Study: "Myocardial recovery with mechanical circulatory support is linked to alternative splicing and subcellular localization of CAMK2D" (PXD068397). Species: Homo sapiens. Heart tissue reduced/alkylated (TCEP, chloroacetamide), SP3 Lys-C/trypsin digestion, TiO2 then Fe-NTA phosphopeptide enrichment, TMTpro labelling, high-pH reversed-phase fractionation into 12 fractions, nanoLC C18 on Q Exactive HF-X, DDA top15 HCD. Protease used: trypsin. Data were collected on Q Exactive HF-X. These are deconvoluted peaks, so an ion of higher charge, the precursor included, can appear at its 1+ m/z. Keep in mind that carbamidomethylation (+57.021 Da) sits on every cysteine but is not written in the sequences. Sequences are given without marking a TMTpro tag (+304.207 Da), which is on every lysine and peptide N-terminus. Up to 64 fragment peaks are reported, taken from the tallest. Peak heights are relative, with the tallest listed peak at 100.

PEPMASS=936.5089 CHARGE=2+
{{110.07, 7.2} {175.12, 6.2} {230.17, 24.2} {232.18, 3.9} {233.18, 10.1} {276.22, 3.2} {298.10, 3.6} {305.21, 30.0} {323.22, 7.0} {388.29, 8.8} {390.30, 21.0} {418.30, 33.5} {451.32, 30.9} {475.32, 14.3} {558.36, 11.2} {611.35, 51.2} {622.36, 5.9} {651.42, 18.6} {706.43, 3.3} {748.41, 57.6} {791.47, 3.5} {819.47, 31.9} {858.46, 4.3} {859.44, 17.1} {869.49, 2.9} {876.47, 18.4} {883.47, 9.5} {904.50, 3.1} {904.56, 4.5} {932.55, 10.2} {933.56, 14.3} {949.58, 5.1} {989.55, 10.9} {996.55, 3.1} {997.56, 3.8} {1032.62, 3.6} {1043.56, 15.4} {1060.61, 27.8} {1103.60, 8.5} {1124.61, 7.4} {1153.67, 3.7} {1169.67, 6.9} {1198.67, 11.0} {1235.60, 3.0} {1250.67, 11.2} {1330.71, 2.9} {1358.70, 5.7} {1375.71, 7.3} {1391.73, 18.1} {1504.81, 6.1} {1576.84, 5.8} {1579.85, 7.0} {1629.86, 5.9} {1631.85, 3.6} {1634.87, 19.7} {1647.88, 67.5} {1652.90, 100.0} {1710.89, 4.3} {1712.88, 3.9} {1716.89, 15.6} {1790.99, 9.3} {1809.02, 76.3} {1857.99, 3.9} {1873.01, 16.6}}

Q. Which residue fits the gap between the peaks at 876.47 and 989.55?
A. The spacing comes out at 113.08. That corresponds to leucine or isoleucine (L/I), residue mass 113.08.

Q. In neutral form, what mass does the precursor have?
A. Mass (neutral) 1871.003 Da, computed as (m/z − 1.00728) × 2.

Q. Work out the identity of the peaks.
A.
451.32,y1
611.35,y2
748.41,y3
876.47,y4
989.55,y5
1103.60,y6
1250.67,y7
418.30,b1
475.32,b2
622.36,b3
883.47,b5
996.55,b6
1124.61,b7
858.46,y4-H2O
859.44,y4-NH3
558.36,b3-CH4SO
819.47,b5-CH4SO
932.55,b6-CH4SO
1060.61,b7-CH4SO
390.30,a1
110.07,immonium H
305.21,tag ion
997.56,b6+i

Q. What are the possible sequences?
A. LGM[Oxidation]FNIQHCK, 99%

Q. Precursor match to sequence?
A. m/z (calc) = 936.5094; error = -0.6 ppm.